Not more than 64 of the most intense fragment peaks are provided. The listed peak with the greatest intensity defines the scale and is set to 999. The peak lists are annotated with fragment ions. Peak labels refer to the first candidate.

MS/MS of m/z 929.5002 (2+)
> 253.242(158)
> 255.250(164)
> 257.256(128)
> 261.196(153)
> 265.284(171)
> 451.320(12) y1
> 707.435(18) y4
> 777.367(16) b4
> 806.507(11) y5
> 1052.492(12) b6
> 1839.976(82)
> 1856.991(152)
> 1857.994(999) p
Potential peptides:
#1 [TMTpro]-NNEDFQVGQAK[TMTpro] [90%]
Modified residues: a TMTpro tag on the N-terminus and a TMTpro tag on K11 | Chemical formula: C68[13C]14H130N18[15N]4O26 | Theoretical neutral mass: 1856.9878 Da | Error: -1.0 ppm | Bonds covered: 4 of 10 | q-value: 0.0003 | Precursor neutral mass: 1856.986 Da | Cleavage: one end was not made by the enzyme | Order not fixed by the main ion series: N1-D4, F5-Q6, G8-A10

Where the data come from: The sample originates from Cricetulus griseus. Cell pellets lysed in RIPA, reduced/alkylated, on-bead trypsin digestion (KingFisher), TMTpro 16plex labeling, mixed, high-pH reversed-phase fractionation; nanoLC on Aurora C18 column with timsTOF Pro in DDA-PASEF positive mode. Experimental condition: run type: fraction series; strain: CHO-K1 GS; material: cells; extract: tryptic peptides, high pH reversed-phase fraction; fraction: fraction 2. Proteins were subjected to digestion with trypsin. Acquired on timsTOF Pro.